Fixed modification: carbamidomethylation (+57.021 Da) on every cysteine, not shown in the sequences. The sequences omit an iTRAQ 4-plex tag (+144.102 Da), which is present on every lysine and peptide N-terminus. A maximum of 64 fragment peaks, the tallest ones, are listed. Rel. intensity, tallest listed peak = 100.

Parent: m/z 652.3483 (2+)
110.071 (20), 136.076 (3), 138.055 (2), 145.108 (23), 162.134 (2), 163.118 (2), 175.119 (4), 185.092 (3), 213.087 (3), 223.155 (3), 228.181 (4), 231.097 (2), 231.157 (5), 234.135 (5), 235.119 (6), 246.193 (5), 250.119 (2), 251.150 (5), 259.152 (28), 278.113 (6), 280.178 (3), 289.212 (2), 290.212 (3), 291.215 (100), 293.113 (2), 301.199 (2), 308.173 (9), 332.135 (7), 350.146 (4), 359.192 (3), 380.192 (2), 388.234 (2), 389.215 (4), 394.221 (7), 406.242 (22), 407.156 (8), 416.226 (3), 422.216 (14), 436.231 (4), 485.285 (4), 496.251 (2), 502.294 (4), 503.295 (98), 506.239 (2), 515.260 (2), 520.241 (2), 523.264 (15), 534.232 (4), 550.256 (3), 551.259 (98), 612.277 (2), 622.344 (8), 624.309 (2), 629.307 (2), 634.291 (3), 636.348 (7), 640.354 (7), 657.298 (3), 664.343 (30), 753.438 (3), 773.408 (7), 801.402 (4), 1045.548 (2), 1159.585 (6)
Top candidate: NYELHPDK (99%)
PTMs: only the fixed ones
Monoisotopic mass: 1302.6812 Da
Precursor mass error: +0.7 ppm
Backbone bonds with an ion: 7 of 7
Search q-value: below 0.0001
Measured neutral mass: 1302.682 Da
Order not shown by the fragments: none
What each peak is:
110.071 20 imm H
136.076 3 imm Y
138.055 2 unassigned
145.108 23 intact tag
162.134 2 unassigned
163.118 2 unassigned
175.119 4 unassigned
185.092 3 int(PD-CO)
213.087 3 int(PD)
223.155 3 int(LH-CO)
228.181 4 unassigned
231.097 2 unassigned
231.157 5 a1
234.135 5 unassigned
235.119 6 int(HP)
246.193 5 unassigned
250.119 2 unassigned
251.150 5 int(LH)
259.152 28 b1
278.113 6 unassigned
280.178 3 unassigned
289.212 2 unassigned
290.212 3 unassigned
291.215 100 y1
293.113 2 int(YE)
301.199 2 unassigned
308.173 9 unassigned
332.135 7 unassigned
350.146 4 int(HPD)
359.192 3 unassigned
380.192 2 int(ELH)
388.234 2 y2-H2O
389.215 4 y2-NH3
394.221 7 a2
406.242 22 y2
407.156 8 unassigned
416.226 3 unassigned
422.216 14 b2
436.231 4 unassigned
485.285 4 y3-H2O
496.251 2 unassigned
502.294 4 unassigned
503.295 98 y3
506.239 2 unassigned
515.260 2 unassigned
520.241 2 unassigned
523.264 15 a3
534.232 4 b3-NH3
550.256 3 unassigned
551.259 98 b3
612.277 2 unassigned
622.344 8 y4-H2O
624.309 2 unassigned
629.307 2 unassigned
634.291 3 unassigned
636.348 7 a4
640.354 7 y4
657.298 3 unassigned
664.343 30 b4
753.438 3 y5
773.408 7 a5
801.402 4 b5
1045.548 2 y7
1159.585 6 unassigned

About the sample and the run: organism=Mus musculus. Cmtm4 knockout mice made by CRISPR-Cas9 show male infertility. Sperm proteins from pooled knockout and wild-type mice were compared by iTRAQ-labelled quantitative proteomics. Digested with trypsin. Source instrument: Q Exactive.